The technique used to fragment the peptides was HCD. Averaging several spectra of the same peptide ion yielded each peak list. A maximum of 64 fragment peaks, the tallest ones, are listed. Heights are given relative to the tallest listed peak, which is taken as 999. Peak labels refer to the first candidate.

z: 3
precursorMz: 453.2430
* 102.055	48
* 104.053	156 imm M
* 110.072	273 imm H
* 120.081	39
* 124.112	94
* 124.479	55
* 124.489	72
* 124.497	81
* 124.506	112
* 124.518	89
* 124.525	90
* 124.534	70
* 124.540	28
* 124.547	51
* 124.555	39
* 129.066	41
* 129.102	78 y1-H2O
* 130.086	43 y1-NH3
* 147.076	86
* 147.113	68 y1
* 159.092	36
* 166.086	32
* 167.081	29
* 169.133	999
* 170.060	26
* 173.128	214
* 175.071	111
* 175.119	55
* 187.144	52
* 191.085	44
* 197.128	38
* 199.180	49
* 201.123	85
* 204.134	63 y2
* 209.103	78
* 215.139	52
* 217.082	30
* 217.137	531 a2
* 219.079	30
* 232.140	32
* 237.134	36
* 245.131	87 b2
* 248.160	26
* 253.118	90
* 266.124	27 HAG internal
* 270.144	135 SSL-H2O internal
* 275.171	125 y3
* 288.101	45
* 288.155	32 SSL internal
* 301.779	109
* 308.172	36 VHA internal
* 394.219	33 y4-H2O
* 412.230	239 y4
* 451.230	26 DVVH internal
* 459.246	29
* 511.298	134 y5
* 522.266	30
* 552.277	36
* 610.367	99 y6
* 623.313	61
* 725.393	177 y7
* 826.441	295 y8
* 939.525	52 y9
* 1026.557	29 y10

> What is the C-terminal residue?
Lysine, K.

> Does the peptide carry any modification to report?
No, none.

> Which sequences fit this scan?
LMSSLTDVVHAGK
Probability: 99%

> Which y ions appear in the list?
y1, y2, y3, y4, y5, y6, y7, y8, y9 and y10.

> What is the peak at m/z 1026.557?
Ion y10 is the peak at m/z 1026.557: the last 10 residues (SLTDVVHAGK), charge 1+.